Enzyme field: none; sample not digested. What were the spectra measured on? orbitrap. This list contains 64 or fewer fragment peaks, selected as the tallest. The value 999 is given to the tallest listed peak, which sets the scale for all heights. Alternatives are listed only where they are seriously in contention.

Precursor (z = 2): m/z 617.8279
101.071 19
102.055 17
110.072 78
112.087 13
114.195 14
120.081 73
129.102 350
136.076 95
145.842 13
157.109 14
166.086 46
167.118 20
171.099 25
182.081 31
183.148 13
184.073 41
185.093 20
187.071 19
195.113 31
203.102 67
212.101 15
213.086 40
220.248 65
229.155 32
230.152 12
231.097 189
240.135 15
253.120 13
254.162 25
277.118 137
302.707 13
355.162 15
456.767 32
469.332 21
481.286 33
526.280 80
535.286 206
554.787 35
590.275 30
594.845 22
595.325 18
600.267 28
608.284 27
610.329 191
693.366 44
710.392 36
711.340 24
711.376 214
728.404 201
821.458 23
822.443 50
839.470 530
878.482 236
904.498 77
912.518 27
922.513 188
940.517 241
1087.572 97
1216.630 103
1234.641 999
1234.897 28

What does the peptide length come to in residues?
It contains 10 residues.

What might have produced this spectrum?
{"RPQVETKTEF": "99%"}

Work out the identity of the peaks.
101.071 Q immonium
102.055 E immonium
112.087 R-NH3 immonium
120.081 F immonium
166.086 y1+
254.162 b2+
277.118 y2-H2O+
481.286 b4+
526.280 b9-H2O++
535.286 b9++
610.329 b5+
693.366 b6-H2O+
711.376 b6+
821.458 b7-H2O+
822.443 b7-NH3+
839.470 b7+
912.518 a8+
922.513 b8-H2O+
940.517 b8+
1234.641 precursor+